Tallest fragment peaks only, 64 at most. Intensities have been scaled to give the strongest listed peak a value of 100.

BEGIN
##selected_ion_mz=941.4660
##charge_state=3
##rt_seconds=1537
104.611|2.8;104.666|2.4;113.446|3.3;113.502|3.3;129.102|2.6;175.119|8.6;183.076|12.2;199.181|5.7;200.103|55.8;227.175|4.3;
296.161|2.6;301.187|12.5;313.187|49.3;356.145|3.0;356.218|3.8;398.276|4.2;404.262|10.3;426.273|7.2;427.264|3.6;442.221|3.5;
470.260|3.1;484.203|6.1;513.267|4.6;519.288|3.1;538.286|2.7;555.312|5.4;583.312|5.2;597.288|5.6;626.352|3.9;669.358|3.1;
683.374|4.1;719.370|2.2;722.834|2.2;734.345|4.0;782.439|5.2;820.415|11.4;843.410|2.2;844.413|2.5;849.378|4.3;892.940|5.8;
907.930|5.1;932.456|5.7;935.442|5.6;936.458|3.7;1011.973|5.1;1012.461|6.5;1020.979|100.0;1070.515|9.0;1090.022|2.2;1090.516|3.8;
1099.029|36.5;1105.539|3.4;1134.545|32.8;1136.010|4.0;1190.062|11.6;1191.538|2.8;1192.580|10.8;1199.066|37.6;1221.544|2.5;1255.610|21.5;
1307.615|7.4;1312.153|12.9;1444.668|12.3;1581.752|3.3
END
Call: AQLIEAGVPEEQIHDSGLDTAEDTKR (confident, 99%)
Modified residues: none; Theoretical neutral mass: 2821.3730 Da; Mass error: +1.1 ppm; Explained intensity: 87%; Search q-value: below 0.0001; Protein match: Laccase domain-containing protein (Amuc_1498, B2UL47); Location: 173-198; Residues whose order the peaks leave open: A1-Q2, P9-E10, Q12-I13, G17-L18, A21-E22, T24-K25
Explained peaks: y1 at 175.12 | y3 at 404.26 | y4 at 519.29 | y6 at 719.37 | y7 at 820.42 | y8 at 935.44 | y10 at 1105.54 | y11 at 1192.58 | y12 at 1307.62 | y13 at 1444.67 | y13++ at 722.83 | y15++ at 843.41 | y16++ at 907.93 | y18++ at 1020.98 | y19++ at 1070.52 | y20++ at 1099.03 | y21++ at 1134.55 | y22++ at 1199.07 | y23++ at 1255.61 | y24++ at 1312.15 | b2 at 200.10 | b3 at 313.19 | b4 at 426.27 | b5 at 555.31 | b6 at 626.35 | b7 at 683.37 | b8 at 782.44 | y18-H2O++ at 1011.97 | y18-NH3++ at 1012.46 | y20-H2O++ at 1090.02 | y20-NH3++ at 1090.52 | y22-H2O++ at 1190.06 | b2-NH3 at 183.08 | b3-NH3 at 296.16 | b5-NH3 at 538.29 | a4 at 398.28 | internal LI-CO at 199.18 | internal LI at 227.18 | internal PEE at 356.15 | internal LIE at 356.22 | internal PEEQ at 484.20 | internal PEEQI at 597.29 | internal PEEQIH at 734.35

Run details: Organism: Akkermansia muciniphila ATCC BAA-835. Recorded for this sample: strain: MucT (ATCC BAA-835); material: cells; medium: basal medium; treatment: vehicle control; time: 12 h. The enzyme used for digestion was trypsin. Measured on Orbitrap Exploris 480 (HCD).